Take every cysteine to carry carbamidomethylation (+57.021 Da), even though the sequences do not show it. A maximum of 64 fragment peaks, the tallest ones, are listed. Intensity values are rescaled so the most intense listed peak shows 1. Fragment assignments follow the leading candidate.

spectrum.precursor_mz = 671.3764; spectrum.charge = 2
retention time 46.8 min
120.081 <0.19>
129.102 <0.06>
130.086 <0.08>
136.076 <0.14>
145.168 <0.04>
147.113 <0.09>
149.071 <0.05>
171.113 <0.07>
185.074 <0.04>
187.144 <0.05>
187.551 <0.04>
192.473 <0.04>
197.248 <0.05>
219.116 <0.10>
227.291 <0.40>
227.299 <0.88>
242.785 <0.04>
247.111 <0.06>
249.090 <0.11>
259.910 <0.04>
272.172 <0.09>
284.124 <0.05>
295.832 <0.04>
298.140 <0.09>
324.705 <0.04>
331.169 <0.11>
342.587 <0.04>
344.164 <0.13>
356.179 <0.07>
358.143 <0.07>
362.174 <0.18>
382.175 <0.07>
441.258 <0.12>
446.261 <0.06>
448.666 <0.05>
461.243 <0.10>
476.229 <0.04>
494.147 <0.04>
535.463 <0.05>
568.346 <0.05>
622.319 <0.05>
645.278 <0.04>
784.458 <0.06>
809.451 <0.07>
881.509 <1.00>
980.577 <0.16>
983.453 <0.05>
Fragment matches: 147.113 is y1 | 784.458 is y7 | 881.509 is y8 | 441.258 is y8^2 | 980.577 is y9 | 362.174 is b3 | 461.243 is b4 | 129.102 is y1-H2O | 130.086 is y1-NH3 | 344.164 is b3-H2O | 187.144 is a2 | 622.319 is internal PPNIAE
Match: LTM[+15.9949]VPPNIAELK - 0.90
Chemical formula: C60H104N14O18S
Monoisotopic mass: 1340.7374 Da
Share of listed intensity explained: 38%
Bond coverage: 4 of 11
Protein match: Ras suppressor protein 1 (RSU1, Q15404)
Protein positions: 52-63
Organism: Homo sapiens
Residues the ladder does not order: L1-M3, P6-L11

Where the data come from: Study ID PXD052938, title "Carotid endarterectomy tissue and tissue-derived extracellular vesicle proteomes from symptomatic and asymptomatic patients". Sample organism: Homo sapiens. enzyme=trypsin. Spectra were acquired by HCD fragmentation; the instrument was Orbitrap Exploris 480.